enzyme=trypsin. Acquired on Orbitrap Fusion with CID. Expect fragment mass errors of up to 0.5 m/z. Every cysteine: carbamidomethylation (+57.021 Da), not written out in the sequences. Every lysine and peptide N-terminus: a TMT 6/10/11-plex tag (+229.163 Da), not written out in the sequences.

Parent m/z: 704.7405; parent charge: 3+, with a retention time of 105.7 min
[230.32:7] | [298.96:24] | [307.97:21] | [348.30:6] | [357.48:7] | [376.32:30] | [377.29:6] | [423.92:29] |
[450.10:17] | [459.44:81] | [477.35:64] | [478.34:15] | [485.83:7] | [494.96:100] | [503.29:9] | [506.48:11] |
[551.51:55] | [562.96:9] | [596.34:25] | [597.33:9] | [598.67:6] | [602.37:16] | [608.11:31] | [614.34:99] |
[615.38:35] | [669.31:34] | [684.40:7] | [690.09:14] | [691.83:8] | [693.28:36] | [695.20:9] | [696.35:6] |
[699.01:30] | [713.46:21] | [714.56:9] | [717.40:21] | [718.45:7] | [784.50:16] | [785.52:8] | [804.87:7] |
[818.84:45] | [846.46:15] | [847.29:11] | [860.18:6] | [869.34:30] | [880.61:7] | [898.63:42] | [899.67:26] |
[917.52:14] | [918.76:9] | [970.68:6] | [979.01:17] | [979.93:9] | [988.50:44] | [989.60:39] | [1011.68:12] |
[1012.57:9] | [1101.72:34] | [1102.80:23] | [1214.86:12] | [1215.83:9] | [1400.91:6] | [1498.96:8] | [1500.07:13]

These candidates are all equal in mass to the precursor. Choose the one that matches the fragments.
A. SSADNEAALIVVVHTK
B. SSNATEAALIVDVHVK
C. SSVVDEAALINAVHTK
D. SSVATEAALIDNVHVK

The answer is C, SSVVDEAALINAVHTK. The counts of b and y ions that match are 10 for A, 4 for B, 24 for C and 5 for D.

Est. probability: 0.99
Annotation: 494.96 -> b8^2+; 614.34 -> y3; 459.44 -> b7^2+; 477.35 -> y2; 551.51 -> b9^2+; 818.84 -> b14^2+; 988.50 -> b8; 898.63 -> y6 or y15^2+; 615.38 -> y3 isotope; 1101.72 -> b9; 608.11 -> b10^2+; 376.32 -> y1; 869.34 -> b15^2+; 423.92 -> b6^2+; 596.34 -> y3-H2O; 1102.80 -> b9 isotope; 717.40 -> b5; 713.46 -> y4; 307.97 -> y3^2+; 602.37 -> b4; 784.50 -> y5; 478.34 -> y2 isotope; 846.46 -> b6; 917.52 -> b7; 1011.68 -> y7; 506.48 -> y7^2+; 714.56 -> y4 isotope; 503.29 -> b3; 562.96 -> y8^2+; 1012.57 -> y7 isotope; 785.52 -> y5 isotope; 1498.96 -> b13; 718.45 -> b5 isotope; 880.61 -> y6-H2O; 357.48 -> y4^2+; 485.83 -> b8-H2O^2+; 377.29 -> y1 isotope; 860.18 -> b15-H2O^2+